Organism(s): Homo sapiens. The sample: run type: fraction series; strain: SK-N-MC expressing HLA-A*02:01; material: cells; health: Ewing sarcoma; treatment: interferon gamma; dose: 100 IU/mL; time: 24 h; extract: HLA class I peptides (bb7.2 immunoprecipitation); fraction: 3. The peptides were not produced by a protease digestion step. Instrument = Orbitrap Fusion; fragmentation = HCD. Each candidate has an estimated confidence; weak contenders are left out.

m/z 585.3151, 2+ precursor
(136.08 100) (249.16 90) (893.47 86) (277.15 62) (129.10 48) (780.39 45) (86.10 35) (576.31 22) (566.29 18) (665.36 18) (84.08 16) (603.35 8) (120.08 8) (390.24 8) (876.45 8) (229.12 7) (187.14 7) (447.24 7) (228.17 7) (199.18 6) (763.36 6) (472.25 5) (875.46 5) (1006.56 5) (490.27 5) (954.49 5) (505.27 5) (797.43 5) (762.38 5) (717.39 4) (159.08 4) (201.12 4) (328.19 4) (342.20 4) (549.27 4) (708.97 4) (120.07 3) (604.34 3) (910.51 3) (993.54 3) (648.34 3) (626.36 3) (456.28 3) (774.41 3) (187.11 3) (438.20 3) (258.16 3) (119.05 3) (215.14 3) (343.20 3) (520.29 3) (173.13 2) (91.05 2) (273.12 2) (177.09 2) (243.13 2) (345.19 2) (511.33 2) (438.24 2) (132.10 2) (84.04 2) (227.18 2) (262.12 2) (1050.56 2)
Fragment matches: 136.08 -> immonium Y, 249.16 -> a2+, 893.47 -> y8+, 277.15 -> b2+, 780.39 -> y7+, 86.10 -> immonium L/I, 576.31 -> parent-H2O++, 566.29 -> y5+, 665.36 -> y6+, 84.08 -> immonium K-NH3, 120.08 -> immonium F, 390.24 -> b3+, 876.45 -> y8-NH3+, 229.12 -> internal-ID, 447.24 -> y8++, 228.17 -> internal-VK, 199.18 -> internal-LI-CO, 763.36 -> y7-NH3+, 875.46 -> y8-H2O+, 1006.56 -> y9+, 490.27 -> internal-DVKF, 505.27 -> b4+, 762.38 -> y7-H2O+, 159.08 -> y2-H2O+, 201.12 -> internal-ID-CO, 328.19 -> internal-IDV, 342.20 -> internal-LID, 549.27 -> y5-NH3+, 120.07 -> y1+, 604.34 -> b5+, 993.54 -> b8+, 648.34 -> y6-NH3+, 456.28 -> internal-IDVK, 438.20 -> y4+, 343.20 -> internal-DVK, 273.12 -> y3-H2O+, 177.09 -> y2+, 438.24 -> y8-H2O++, 227.18 -> internal-LI, 262.12 -> internal-FN, 1050.56 -> b9+
First choice: YLIDVKFNGT
Reliability: very high
Elemental formula: C55H84N12O16 | Theoretical neutral mass: 1168.6128 Da | Bond coverage: 8 of 9 | Protein match: Filamin-A (FLNA, P21333) | Protein positions: 2400-2409 | Species: Homo sapiens | Measured neutral mass: 1168.616 Da